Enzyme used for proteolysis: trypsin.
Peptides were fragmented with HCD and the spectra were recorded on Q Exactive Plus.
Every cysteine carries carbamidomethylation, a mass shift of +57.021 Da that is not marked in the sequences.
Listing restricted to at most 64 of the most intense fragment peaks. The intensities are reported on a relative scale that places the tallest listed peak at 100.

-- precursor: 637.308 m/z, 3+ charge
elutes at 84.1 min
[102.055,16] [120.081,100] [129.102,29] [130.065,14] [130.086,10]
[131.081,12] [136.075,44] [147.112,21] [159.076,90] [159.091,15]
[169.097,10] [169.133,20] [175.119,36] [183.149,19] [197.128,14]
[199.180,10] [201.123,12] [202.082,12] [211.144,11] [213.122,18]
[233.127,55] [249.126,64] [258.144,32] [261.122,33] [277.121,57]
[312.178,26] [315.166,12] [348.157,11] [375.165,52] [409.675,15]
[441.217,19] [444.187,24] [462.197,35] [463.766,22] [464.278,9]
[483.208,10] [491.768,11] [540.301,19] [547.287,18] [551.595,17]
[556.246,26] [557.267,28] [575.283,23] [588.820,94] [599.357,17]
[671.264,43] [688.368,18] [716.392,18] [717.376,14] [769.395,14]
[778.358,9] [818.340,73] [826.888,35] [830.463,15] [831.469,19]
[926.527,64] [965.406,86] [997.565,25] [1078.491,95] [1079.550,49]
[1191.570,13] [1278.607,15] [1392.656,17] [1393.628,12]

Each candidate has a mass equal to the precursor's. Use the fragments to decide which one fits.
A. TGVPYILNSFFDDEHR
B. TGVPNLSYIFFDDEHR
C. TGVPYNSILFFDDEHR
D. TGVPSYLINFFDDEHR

TGVPYNSILFFDDEHR (C). Matching the b and y ions to the spectrum gives 14 for A, 14 for B, 17 for C and 14 for D.

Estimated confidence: firm, 99%
Peak labels: imm. E 102.055, imm. F 120.081, a2 131.081, imm. Y 136.075, b2 159.076, int. VP-28 169.133, y1 175.119, int. VP 197.128, int. SI 201.123, int. NS 202.082, int. PY-28 233.127, b3 258.144, int. PY 261.122, y2 312.178, int. NSI 315.166, int. PYN 375.165, y6(2+) 409.675, y3 441.217, int. PYNS 462.197, y7(2+) 483.208, y13(3+) 551.595, y4 556.246, int. PYNSI 575.283, y5 671.264, int. PYNSIL 688.368, y12(2+) 778.358, y6 818.340, y13(2+) 826.888, y7 965.406, y8 1078.491, y9 1191.570, y10 1278.607, y11 1392.656